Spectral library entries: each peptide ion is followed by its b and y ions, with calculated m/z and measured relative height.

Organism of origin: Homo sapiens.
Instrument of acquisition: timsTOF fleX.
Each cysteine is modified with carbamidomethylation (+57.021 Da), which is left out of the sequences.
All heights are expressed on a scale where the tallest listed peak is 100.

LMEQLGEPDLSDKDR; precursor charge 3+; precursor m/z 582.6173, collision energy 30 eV
848.411 : 7 = y7;
945.464 : 100 = y8;
1013.461 : 36 = b9;
1074.506 : 33 = y9;
1131.528 : 29 = y10

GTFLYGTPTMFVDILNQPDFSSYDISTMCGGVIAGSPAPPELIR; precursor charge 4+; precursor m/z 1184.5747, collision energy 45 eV
797.424 : 31 = y16^2;
892.525 : 16 = y8;
913.469 : 100 = y18^2;
938.462 : 35 = b9;
956.985 : 19 = y19^2;
979.557 : 27 = y9;
1036.579 : 51 = y10;
1069.502 : 68 = b10;
1107.616 : 60 = y11;
1220.700 : 57 = y12

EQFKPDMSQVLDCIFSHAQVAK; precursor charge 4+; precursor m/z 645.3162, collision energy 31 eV
709.835 : 36 = b12^2;
745.352 : 84 = b6;
876.392 : 32 = b7;
887.473 : 100 = y8;
917.453 : 60 = y16^2;
963.424 : 40 = b8;
963.442 : 27 = b16^2;
1000.557 : 13 = y9;
1023.493 : 58 = y18^2;
1091.483 : 45 = b9;
1160.588 : 34 = y10;
1190.551 : 31 = b10

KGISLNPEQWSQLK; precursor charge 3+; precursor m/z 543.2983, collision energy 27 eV
620.820 : 28 = b11^2;
839.462 : 100 = b8;
918.468 : 33 = y7;
967.521 : 90 = b9;
1015.521 : 69 = y8;
1242.648 : 65 = y10

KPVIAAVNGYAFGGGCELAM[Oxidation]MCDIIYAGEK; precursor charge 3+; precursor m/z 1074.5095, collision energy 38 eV
793.445 : 59 = y7;
902.956 : 100 = b18^2;
938.475 : 96 = b19^2;
967.412 : 55 = y17^2;
995.922 : 41 = y18^2;
1011.992 : 71 = b20^2;
1068.503 : 77 = y9;
1069.457 : 40 = y19^2;
1077.513 : 70 = b21^2;
1084.615 : 34 = b11

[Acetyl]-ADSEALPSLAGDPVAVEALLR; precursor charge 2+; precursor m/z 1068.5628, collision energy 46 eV
771.472 : 73 = y7;
813.362 : 81 = b8;
926.447 : 97 = b9;
967.594 : 100 = y9;
997.484 : 51 = b10;
1082.620 : 44 = y10;
1139.642 : 98 = y11;
1210.679 : 81 = y12

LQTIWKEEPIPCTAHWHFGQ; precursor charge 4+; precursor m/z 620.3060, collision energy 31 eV
572.243 : 63 = y9^2;
854.880 : 45 = y14^2;
882.401 : 40 = y7;
899.499 : 81 = b7;
983.448 : 21 = y8;
1011.968 : 52 = y16^2;
1028.541 : 15 = b8;
1143.479 : 100 = y9;
1240.532 : 87 = y10

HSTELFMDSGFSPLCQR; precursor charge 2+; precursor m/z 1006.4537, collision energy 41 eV
760.377 : 70 = y6;
846.381 : 48 = b7;
907.445 : 99 = y7;
961.408 : 100 = b8;
964.467 : 42 = y8;
1048.440 : 48 = b9;
1051.499 : 14 = y9